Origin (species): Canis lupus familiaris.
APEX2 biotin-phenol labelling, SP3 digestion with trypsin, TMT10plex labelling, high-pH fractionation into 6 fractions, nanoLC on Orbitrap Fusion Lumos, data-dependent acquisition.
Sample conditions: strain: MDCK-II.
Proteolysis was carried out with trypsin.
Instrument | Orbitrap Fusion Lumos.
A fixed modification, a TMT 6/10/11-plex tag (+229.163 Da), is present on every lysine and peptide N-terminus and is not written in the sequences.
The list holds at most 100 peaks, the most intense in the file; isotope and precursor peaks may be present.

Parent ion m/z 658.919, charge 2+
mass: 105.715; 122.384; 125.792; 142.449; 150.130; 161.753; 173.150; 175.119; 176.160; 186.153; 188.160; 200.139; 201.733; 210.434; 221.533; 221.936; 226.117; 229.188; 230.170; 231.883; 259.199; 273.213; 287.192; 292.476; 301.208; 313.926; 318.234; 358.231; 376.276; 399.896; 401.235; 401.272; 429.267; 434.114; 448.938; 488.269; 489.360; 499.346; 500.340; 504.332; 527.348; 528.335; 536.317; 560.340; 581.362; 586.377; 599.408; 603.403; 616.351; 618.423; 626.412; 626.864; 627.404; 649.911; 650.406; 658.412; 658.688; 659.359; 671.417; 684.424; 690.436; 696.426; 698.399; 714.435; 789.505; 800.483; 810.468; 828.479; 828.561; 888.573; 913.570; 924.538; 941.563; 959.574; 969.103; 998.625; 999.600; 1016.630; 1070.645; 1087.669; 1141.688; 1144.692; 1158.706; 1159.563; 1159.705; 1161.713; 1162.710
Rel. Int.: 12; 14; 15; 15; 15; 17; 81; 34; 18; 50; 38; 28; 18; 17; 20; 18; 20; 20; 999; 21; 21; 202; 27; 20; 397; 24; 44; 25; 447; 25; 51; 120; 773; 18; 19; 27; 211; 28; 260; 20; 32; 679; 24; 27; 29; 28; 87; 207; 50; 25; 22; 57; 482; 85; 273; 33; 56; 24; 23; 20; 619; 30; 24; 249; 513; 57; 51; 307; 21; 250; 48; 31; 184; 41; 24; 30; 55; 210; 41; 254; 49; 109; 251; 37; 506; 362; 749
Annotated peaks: 376.28 = y1 +K, 489.36 = y2 +L, 603.40 = y3 +N, 690.44 = y4 +S, 789.51 = y5 +V, 888.57 = y6 +V, 1016.63 = y7 +Q, 301.21 = b1 +A, 429.27 = b2 +Q, 528.34 = b3 +V, 627.40 = b4 +V, 714.44 = b5 +S, 828.48 = b6 +N, 941.56 = b7 +L, 586.38 = y3-NH3, 998.63 = y7-H2O, 999.60 = y7-NH3, 696.43 = b5-H2O, 810.47 = b6-H2O, 924.54 = b7-NH3, 273.21 = a1, 401.27 = a2, 500.34 = a3, 599.41 = a4, 800.48 = a6, 913.57 = a7, 649.91 = precursor-H2O^2+, 650.41 = precursor-NH3^2+, 230.17 = tag ion
Peptide call: AQVVSNLK (prob. 99%)
Chemical formula: C53[13C]8H107N13[15N]2O16
Share of listed intensity explained: 68%
Bond coverage: 7 of 7
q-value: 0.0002
Protein's organism: Canis lupus
Order not shown by the fragments: none